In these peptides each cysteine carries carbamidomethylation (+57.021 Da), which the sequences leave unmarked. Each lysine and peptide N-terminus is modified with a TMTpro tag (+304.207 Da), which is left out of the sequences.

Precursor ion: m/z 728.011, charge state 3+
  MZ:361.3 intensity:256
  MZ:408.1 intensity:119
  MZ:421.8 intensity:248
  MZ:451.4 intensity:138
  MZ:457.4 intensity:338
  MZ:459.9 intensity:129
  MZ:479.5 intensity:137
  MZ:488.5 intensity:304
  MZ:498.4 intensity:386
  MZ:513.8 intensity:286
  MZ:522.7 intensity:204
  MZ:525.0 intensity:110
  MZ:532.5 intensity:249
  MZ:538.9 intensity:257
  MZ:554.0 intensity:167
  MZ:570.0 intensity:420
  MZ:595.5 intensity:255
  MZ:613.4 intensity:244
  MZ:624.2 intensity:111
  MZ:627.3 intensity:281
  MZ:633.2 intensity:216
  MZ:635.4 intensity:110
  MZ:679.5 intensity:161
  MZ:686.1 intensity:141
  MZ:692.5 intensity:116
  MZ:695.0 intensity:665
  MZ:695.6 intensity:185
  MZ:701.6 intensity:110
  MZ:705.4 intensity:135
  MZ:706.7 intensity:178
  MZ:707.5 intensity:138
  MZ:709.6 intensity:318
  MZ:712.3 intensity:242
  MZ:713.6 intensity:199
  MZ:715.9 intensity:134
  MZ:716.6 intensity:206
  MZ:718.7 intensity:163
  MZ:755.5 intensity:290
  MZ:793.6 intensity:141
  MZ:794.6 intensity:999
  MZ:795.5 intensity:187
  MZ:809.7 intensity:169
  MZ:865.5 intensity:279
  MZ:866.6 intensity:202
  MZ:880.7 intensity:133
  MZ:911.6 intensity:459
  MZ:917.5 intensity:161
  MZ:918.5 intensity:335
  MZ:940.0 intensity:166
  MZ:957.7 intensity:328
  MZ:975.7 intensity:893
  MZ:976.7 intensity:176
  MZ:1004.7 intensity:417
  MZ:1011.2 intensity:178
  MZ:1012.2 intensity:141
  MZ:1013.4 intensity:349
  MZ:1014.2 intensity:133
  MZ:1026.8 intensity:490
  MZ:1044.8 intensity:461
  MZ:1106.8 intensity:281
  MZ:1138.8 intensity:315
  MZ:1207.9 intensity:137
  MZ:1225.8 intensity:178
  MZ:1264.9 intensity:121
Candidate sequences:
1. LNFDYSYGYQEHGER - high
PTMs: only the fixed ones; Elemental formula: C92[13C]7H137N23[15N]2O31; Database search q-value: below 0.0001; Taxon: Homo sapiens; Measured neutral mass: 2181.011 Da; Order not shown by the fragments: L1-N2
Fragment matches:
* 794.6 = b(4)
* 975.7 = y(8)
* 695.0 = y(11) 2+
* 1026.8 = b(6)-H2O
* 1044.8 = b(6)
* 911.6 = b(12) 2+
* 570.0 = y(9) 2+
* 1004.7 = b(14) 2+
* 498.4 = y(4)
* 918.5 = y(7)
* 957.7 = b(5)
* 1138.8 = y(9)
* 488.5 = y(8) 2+
* 755.5 = y(6)
* 627.3 = y(5)
* 361.3 = y(3)
* 595.5 = b(7)-H2O 2+
* 532.5 = b(2)
* 613.4 = y(10) 2+
* 633.2 = b(8) 2+
* 795.5 = b(4) isotope
* 1225.8 = y(10)
* 976.7 = y(8) isotope
* 940.0 = b(13) 2+
* 679.5 = b(3)
* 1207.9 = b(7)
* 459.9 = y(7) 2+
* 1264.9 = b(8)
* 624.2 = b(8)-H2O 2+

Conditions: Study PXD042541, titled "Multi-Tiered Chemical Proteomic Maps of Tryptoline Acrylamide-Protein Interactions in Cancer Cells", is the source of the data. The sample material stems from Homo sapiens. Sample details: strain: Ramos; material: cells. The digesting enzyme was trypsin. Fragmentation: CID. Fragment m/z values are accurate only to about 0.5.